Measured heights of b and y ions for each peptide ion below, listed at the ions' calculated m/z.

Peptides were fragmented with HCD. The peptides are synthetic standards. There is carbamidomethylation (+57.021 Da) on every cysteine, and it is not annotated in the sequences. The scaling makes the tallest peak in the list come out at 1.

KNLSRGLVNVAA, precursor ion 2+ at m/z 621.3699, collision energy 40
(161.092,0.42) "y2"
(243.145,0.10) "b2"
(260.160,0.02) "y3"
(328.696,0.05) "b6^2"
(356.229,0.06) "b3"
(385.238,0.22) "b7^2"
(434.772,0.29) "b8^2"
(443.261,0.02) "b4"
(491.793,0.83) "b9^2"
(541.327,0.10) "b10^2"
(576.846,0.01) "b11^2"
(599.362,0.12) "b5"
(656.384,0.08) "b6"
(769.468,0.25) "b7"
(799.478,0.02) "y8"
(868.536,0.28) "b8"
(886.510,0.10) "y9"
(982.579,1.00) "b9"
(999.595,0.10) "y10"
(1081.648,0.04) "b10"
(1113.637,0.16) "y11"

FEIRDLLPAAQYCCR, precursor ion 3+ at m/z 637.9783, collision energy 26
(175.119,0.02) "y1"
(277.118,0.01) "b2"
(329.625,0.04) "y4^2"
(335.150,0.05) "y2"
(387.711,0.06) "b6^2"
(393.655,0.04) "y5^2"
(429.173,0.07) "y6^2"
(444.253,0.04) "b7^2"
(492.779,0.14) "b8^2"
(495.180,0.22) "y3"
(513.218,0.85) "y8^2"
(528.298,0.11) "b9^2"
(563.816,0.09) "b10^2"
(627.846,0.05) "b11^2"
(658.244,0.46) "y4"
(661.330,0.02) "b5"
(709.377,0.01) "b12^2"
(774.414,0.24) "b6"
(786.302,0.32) "y5"
(818.408,0.04) "y13^2"
(857.339,0.30) "y6"
(887.499,1.00) "b7"
(928.376,0.17) "y7"
(1025.429,0.33) "y8"
(1055.588,0.10) "b9"
(1126.625,0.11) "b10"
(1254.684,0.04) "b11"

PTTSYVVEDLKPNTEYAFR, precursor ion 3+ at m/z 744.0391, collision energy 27
(175.119,0.04) "y1"
(199.108,0.42) "b2"
(300.155,0.09) "b3"
(322.187,0.02) "y2"
(387.187,0.10) "b4"
(393.224,0.02) "y3"
(499.241,0.28) "y8^2"
(550.251,0.13) "b5"
(556.288,0.09) "y4"
(563.288,0.15) "y9^2"
(619.830,0.23) "y10^2"
(649.319,0.18) "b6"
(677.344,0.10) "y11^2"
(685.330,0.03) "y5"
(741.865,0.20) "y12^2"
(748.388,0.08) "b7"
(786.378,0.05) "y6"
(791.399,0.41) "y13^2"
(840.933,0.34) "y14^2"
(877.430,0.03) "b8"
(900.421,0.04) "y7"
(922.465,0.24) "y15^2"
(965.981,0.27) "y16^2"
(992.457,0.13) "b9"
(997.474,1.00) "y8"
(1016.505,0.68) "y17^2"
(1067.029,0.36) "y18^2"
(1105.541,0.04) "b10"
(1125.569,0.09) "y9"
(1233.636,0.01) "b11"
(1238.653,0.05) "y10"
(1353.680,0.03) "y11"
(1482.722,0.04) "y12"
(1581.791,0.02) "y13"